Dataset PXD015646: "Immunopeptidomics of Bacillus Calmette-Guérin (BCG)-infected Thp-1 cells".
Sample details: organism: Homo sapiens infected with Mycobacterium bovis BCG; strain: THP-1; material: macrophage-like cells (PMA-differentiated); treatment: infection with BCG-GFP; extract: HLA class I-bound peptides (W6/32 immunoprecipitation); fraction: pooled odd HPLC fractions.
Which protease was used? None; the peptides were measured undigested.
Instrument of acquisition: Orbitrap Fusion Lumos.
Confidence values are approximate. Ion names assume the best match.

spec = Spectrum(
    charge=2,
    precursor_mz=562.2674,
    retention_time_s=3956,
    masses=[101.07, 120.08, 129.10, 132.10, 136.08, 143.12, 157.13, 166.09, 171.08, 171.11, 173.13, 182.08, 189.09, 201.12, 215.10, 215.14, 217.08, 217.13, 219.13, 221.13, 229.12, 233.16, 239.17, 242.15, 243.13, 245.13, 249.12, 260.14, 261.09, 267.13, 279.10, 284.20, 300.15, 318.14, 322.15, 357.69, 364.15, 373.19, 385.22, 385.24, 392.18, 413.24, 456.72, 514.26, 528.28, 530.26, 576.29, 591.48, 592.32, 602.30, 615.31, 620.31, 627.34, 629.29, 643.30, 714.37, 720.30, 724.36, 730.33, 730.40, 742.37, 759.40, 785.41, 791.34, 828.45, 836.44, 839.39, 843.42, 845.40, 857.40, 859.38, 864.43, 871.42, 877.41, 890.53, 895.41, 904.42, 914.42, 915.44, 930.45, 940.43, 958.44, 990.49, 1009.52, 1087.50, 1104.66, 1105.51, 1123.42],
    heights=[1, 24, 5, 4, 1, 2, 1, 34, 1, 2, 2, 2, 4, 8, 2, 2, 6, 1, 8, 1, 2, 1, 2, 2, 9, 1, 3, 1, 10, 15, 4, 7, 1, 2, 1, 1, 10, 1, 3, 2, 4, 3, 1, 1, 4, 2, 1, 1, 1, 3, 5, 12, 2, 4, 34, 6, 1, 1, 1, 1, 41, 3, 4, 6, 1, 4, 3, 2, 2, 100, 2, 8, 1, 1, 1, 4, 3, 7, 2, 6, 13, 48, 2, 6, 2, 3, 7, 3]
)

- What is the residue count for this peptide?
  It contains 9 residues.

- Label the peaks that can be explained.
  120.08 immonium F | 166.09 y(1) | 189.09 DT-CO internal | 201.12 a(2) | 215.10 VD internal | 217.08 DT internal | 229.12 b(2) | 249.12 y(2)-H2O | 267.13 y(2) | 322.15 b(5)²⁺ | 364.15 y(3)-H2O | 385.22 b(3) | 514.26 b(4) | 528.28 IREE internal | 615.31 a(5) | 643.30 b(5) | 714.37 a(6) | 724.36 b(6)-H2O | 742.37 b(6) | 839.39 b(7)-H2O | 857.40 b(7) | 877.41 y(7)-H2O | 895.41 y(7) | 930.45 a(8) | 940.43 b(8)-H2O | 958.44 b(8) | 990.49 y(8)-H2O

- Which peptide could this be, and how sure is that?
  1. DIREEVDTF (confidence 0.99)